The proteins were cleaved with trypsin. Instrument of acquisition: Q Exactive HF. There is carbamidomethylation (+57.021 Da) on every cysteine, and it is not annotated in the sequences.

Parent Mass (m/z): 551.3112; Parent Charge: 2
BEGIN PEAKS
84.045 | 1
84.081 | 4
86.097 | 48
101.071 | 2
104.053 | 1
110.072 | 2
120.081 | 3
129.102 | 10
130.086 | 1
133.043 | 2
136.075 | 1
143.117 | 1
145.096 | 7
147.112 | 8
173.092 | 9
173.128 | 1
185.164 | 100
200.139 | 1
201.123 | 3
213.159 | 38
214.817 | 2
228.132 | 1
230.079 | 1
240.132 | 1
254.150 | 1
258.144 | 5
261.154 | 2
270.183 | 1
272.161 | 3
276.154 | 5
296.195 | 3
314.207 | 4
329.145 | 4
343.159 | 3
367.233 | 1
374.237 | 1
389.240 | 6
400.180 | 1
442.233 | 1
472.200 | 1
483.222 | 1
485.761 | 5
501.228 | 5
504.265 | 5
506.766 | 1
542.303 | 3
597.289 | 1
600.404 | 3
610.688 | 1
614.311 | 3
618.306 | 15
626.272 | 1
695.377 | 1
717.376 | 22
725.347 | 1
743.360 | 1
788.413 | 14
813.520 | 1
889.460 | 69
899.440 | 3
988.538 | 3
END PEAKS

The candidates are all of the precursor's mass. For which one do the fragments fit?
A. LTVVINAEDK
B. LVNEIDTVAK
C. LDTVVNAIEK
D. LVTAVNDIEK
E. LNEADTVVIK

Answer: D

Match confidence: 99%
Peaks accounted for:
84.045  immonium E-H2O
84.081  immonium K-NH3
86.097  immonium L/I
129.102  y1-H2O
130.086  y1-NH3
145.096  int. TA-CO
147.112  y1
173.092  int. TA
173.128  int. VT-CO
185.164  a2
201.123  int. VT
213.159  b2
230.079  int. ND
254.150  int. VTA-H2O
258.144  y2-H2O
272.161  int. VTA
276.154  y2
296.195  b3-H2O
314.207  b3
329.145  int. VND
343.159  int. NDI
367.233  b4-H2O
389.240  y3
400.180  int. AVND
472.200  int. NDIE
485.761  y9-H2O 2+
504.265  y4
542.303  prec-H2O 2+
618.306  y5
695.377  b7-H2O
717.376  y6
788.413  y7
889.460  y8